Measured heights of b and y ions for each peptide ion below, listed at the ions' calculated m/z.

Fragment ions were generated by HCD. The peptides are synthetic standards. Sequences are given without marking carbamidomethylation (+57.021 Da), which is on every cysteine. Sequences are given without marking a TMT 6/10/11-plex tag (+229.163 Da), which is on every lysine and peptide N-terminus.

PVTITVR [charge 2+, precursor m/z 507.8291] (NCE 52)
175.119(1.000) y1
274.187(0.140) y2
327.223(0.050) b1
426.291(0.480) b2
488.319(0.070) y4
527.339(0.730) b3
640.423(0.100) b4
741.471(0.060) b5

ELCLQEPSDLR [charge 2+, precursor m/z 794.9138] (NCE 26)
175.119(0.090) y1
288.203(1.000) y2
359.213(0.110) b1
472.297(0.070) b2
587.315(0.250) y5
632.328(0.070) b3
716.357(0.040) y6
745.412(0.070) b4
844.416(0.040) y7
873.470(0.100) b5
957.500(0.030) y8
1002.513(0.330) b6
1117.531(0.060) y9
1186.598(0.010) b8
1230.615(0.080) y10
1301.625(0.540) b9
1414.708(0.040) b10

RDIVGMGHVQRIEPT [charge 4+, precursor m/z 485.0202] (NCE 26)
120.066(0.020) y1
193.639(0.010) b1 2+
217.118(0.520) y2
251.153(0.130) b2 2+
365.869(0.330) b8 3+
398.892(0.070) b9 3+
421.740(0.090) y7 2+
441.578(0.050) b10 3+
451.260(0.020) b6 2+
479.771(0.260) b7 2+
490.270(0.020) y8 2+
493.612(0.130) b11 3+
531.307(0.060) b12 3+
548.300(0.430) b8 2+
574.321(1.000) b13 3+
597.834(0.010) b9 2+
606.672(0.020) b14 3+
612.811(0.030) y11 2+
615.346(0.030) y5
662.346(0.010) y12 2+
718.888(0.020) y13 2+
743.405(0.140) y6
842.473(0.070) y7